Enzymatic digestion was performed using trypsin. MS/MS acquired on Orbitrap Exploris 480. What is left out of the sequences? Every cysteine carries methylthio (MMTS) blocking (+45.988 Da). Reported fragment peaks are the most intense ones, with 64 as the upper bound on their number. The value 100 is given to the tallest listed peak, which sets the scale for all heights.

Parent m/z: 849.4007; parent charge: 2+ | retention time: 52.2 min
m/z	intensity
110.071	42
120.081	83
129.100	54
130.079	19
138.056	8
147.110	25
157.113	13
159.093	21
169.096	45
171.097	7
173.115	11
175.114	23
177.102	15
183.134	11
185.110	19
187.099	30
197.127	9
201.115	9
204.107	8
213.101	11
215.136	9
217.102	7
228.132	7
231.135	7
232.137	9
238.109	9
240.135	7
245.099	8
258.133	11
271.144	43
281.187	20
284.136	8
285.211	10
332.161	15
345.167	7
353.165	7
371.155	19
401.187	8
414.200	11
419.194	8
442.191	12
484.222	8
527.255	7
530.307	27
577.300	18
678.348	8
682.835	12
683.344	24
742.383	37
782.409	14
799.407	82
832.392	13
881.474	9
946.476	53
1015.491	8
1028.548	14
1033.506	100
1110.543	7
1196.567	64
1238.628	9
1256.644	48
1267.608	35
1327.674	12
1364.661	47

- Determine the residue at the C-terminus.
  R = arginine.

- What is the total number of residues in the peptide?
  Length: 16 residues.

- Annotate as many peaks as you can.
  * 530.307 = y5
* 742.383 = y7
* 799.407 = y8
* 946.476 = y9
* 1033.506 = y10
* 1196.567 = y11
* 1267.608 = y12
* 1364.661 = y13
* 682.835 = y13^2
* 1015.491 = y10-H2O
* 484.222 = b5-H2O
* 169.096 = int PA
* 228.132 = int NI
* 332.161 = int PAY
* 414.200 = int DANI
* 419.194 = int PAYS
* 120.081 = immonium F

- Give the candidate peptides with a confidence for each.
  EGFPAYSFGPDANIGR
Chance of being right: 99%

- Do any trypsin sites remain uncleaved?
  None present.

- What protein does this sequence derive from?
  Collagen alpha-1(XV) chain-like isoform X1 (COL15A1, A0AAD8GG56, Acipenser oxyrinchus), residues 127 to 142.

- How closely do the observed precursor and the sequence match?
  Error in ppm: +1.4 (calculated m/z 849.3995).

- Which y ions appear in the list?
  y5, y7, y8, y9, y10, y11, y12 and y13.